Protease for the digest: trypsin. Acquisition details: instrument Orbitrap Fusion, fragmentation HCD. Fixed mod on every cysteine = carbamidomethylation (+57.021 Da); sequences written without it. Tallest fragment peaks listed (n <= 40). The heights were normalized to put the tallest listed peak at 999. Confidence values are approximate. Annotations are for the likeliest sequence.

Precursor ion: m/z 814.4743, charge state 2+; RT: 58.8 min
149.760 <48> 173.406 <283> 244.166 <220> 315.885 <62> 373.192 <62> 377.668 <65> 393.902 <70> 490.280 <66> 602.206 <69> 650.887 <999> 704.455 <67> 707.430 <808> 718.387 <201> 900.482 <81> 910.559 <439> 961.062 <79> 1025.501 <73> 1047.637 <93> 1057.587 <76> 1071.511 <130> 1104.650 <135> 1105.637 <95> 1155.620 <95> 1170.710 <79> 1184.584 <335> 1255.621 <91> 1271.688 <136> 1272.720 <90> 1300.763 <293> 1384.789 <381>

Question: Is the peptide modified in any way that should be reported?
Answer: None to report.

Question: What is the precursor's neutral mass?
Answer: 1626.934 Da; that is (m/z − 1.00728) times 2.

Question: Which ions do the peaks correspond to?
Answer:
244.166	y2
650.887	y12^2
707.430	y13^2
718.387	b7
910.559	y8
1047.637	y9
1104.650	y10
1271.688	b12
1300.763	y12
1384.789	b13

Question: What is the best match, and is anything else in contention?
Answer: VDIPVGHPITIELPK 99%

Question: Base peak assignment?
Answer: m/z 650.887, ion y12^2, the last 12 residues (PVGHPITIELPK), charge 2+.

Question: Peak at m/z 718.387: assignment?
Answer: The ion at m/z 718.387 is b7, corresponding to the first 7 residues (VDIPVGH), charge 1+.